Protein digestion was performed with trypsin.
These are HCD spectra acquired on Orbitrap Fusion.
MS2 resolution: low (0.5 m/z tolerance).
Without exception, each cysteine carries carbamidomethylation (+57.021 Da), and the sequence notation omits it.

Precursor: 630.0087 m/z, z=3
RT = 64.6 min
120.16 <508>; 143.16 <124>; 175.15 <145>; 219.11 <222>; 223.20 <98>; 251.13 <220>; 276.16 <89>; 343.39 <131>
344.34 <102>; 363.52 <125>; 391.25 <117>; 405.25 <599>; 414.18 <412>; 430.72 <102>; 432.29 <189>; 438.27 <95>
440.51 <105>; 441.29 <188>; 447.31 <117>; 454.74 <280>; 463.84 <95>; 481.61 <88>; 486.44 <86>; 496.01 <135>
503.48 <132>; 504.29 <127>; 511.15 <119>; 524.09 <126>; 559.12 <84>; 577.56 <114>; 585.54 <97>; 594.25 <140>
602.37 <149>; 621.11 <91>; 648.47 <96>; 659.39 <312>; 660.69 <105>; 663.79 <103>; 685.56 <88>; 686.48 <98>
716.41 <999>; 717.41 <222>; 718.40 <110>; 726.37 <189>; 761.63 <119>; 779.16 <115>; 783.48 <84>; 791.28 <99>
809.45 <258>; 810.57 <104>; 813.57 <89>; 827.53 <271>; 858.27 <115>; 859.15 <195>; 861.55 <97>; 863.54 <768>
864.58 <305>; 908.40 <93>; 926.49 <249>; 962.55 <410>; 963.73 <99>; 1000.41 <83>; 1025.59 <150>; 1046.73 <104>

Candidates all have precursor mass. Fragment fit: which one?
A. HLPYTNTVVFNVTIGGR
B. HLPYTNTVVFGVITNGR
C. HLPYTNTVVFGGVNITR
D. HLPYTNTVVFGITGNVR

Choice C (HLPYTNTVVFGGVNITR). Ion matches (b and y): 17 for A, 17 for B, 19 for C and 17 for D.

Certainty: 99%
Annotation: 175.15 [y1], 276.16 [y2], 602.37 [y5], 659.39 [y6], 716.41 [y7], 863.54 [y8], 432.29 [y8^2+], 962.55 [y9], 251.13 [b2], 726.37 [b6], 827.53 [b7], 414.18 [b7^2+], 926.49 [b8], 463.84 [b8^2+], 1025.59 [b9], 809.45 [b7-H2O], 454.74 [b8-H2O^2+], 223.20 [a2], 120.16 [Imm-F], 717.41 [y7 iso1], 810.57 [b7-H2O iso1], 864.58 [y8 iso1], 963.73 [y9 iso1]